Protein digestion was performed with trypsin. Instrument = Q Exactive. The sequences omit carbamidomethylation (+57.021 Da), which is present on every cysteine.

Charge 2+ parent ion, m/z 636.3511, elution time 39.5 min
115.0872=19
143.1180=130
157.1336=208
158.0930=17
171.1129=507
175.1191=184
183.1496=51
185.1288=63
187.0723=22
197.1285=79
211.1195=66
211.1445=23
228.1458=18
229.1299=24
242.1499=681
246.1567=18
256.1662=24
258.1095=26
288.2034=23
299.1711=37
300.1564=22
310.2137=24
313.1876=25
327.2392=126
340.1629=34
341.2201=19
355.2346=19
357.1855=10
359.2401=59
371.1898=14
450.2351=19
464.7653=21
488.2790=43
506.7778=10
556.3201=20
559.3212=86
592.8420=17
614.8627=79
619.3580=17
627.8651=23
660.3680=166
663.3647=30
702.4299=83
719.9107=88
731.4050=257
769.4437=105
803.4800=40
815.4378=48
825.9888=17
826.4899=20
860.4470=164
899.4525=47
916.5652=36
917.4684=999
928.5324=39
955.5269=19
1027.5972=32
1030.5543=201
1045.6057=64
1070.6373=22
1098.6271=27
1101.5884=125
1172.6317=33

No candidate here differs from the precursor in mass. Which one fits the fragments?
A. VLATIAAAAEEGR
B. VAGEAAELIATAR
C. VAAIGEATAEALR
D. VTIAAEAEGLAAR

C. Matched b and y ions by option: 2 for A, 5 for B, 15 for C and 4 for D.

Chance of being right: 99%
Labelled peaks: y1+ at 175.1191, y2+ at 288.2034, y3+ at 359.2401, y4+ at 488.2790, y5+ at 559.3212, y6+ at 660.3680, y7+ at 731.4050, y8+ at 860.4470, y9+ at 917.4684, y10+ at 1030.5543, y11+ at 1101.5884, y12+ at 1172.6317, b2+ at 171.1129, b3+ at 242.1499, b4+ at 355.2346, y1-NH3+ at 158.0930, y9-H2O+ at 899.4525, y9-H2O++ at 450.2351, y10-H2O++ at 506.7778, a2+ at 143.1180, a4+ at 327.2392, internal AI-CO at 157.1336, internal AI at 185.1288, internal GE at 187.0723, internal AAI at 256.1662, internal GEA at 258.1095, internal IGE at 300.1564, internal AAIG at 313.1876, internal AIGE at 371.1898
Looks chimeric with: ARELTPFIVAR (2+, m/z 636.88): b2+ at 228.1458, y2+ at 246.1567, b3+ at 357.1855, y6+ at 702.4299, y7+ at 803.4800, b7+ at 815.4378, y8+ at 916.5652, b9+ at 1027.5972, y9+ at 1045.6057, b10+ at 1098.6271